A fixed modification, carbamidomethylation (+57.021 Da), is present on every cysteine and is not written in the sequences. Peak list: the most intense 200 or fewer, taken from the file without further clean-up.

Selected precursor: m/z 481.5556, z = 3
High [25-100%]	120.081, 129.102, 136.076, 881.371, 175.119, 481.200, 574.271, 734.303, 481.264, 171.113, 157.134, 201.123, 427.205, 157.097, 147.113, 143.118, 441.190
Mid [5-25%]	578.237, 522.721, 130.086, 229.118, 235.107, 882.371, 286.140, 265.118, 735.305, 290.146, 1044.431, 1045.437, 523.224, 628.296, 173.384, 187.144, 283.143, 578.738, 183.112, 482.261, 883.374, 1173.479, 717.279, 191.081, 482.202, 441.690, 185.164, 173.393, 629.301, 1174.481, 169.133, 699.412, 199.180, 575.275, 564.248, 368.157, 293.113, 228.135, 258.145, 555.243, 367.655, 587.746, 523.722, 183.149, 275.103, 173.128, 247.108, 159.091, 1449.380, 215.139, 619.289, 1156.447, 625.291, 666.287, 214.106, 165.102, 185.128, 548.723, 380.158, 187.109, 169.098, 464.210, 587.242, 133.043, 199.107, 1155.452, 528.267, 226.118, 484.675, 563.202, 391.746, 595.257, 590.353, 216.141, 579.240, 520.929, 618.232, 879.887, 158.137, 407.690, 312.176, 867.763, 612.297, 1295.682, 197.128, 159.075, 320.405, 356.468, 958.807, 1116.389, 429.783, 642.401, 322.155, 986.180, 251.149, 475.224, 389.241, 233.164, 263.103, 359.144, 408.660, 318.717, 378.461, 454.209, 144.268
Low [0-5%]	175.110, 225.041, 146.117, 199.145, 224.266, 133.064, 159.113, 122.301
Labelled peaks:
- y(1) +R, 175.119
- y(2) +D, 290.146
- y(3) +H, 427.205
- y(3)²⁺, 214.106
- y(4) +F, 574.271
- y(5) +C, 734.303
- y(5)²⁺, 367.655
- y(6) +F, 881.371
- y(6)²⁺, 441.190
- y(7) +Y, 1044.431
- y(7)²⁺, 522.721
- y(8) +E, 1173.479
- y(8)²⁺, 587.242
- b(2) +LG, 171.113
- y(5)-NH3, 717.279
- y(5)-NH3²⁺, 359.144
- y(8)-NH3, 1156.447
- y(8)-H2O²⁺, 578.237
- a(2), 143.118
- int GV-CO, 129.102
- int GV, 157.097
- int VE-CO, 201.123
- int VE, 229.118
- int EY-CO, 265.118
- int EY-H2O, 275.103
- int GVE, 286.140
- int EY, 293.113
- F immonium, 120.081
- C(cam) immonium, 133.043
- Y immonium, 136.076
- y(6)²⁺ 13C, 441.690
- y(7)²⁺ 13C, 523.224
- y(7)²⁺ 13C2, 523.722
- y(4) 13C, 575.275
- y(8)-H2O²⁺ 13C, 578.738
- y(8)-H2O²⁺ 13C2, 579.240
- y(8)²⁺ 13C, 587.746
- y(5) 13C, 735.305
- y(6) 13C, 882.371
- y(6) 13C2, 883.374
- y(7) 13C, 1045.437
- y(8) 13C, 1174.481
Interpretation: LGVEYFCFHDR, 99%
Modifications: only the fixed ones | Chemical formula: C66H91N17O18S | Calculated monoisotopic mass: 1441.6449 Da | Error: +0.1 ppm | Matched intensity: 56% | Bonds covered: 9 of 10 | Observed mass: 1441.645 Da | Order not shown by the fragments: L1-G2

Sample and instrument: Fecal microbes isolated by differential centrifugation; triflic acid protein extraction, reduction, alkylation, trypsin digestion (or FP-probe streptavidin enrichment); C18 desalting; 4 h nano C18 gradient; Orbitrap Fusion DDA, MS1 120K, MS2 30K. Experimental condition: organism: human gut microbiota; material: fecal microbes (stool). The protease here was trypsin. The fragmentation method was HCD, and the measurements were made on Orbitrap Fusion.